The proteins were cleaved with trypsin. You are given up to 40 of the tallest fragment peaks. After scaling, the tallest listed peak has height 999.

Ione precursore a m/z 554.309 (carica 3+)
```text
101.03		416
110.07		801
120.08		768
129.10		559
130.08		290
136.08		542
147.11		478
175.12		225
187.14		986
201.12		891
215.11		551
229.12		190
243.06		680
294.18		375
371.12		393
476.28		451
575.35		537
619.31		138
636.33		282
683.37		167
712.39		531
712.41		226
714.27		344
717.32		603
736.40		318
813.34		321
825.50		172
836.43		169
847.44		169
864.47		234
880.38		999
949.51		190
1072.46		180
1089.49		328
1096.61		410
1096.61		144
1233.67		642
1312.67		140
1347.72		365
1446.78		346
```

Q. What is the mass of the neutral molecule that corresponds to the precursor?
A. Using (m/z − 1.00728) × 3, the mass is 1659.905 Da.

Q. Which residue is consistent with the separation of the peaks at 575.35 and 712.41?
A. The gap comes to 137.06. The residue that fits is histidine (H), residue mass 137.06.

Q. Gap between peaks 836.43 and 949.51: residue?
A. The observed gap, 113.08, agrees with the residue mass of leucine or isoleucine (L/I), 113.08.

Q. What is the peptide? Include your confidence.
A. TIVNHGDVLHVSTLR
Conf.: very strong, 99%

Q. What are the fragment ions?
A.
y1 175.12
y4 476.28
y5 575.35
y6 712.41
y7 825.50
y10 1096.61
y11 1233.67
y12 1347.72
y13 1446.78
b8 836.43
b9 949.51
a2 187.14
Imm-H 110.07

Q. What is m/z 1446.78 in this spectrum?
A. The ion at m/z 1446.78 is y13, corresponding to the last 13 residues (VNHGDVLHVSTLR), charge 1+.

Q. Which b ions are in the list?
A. b8 and b9.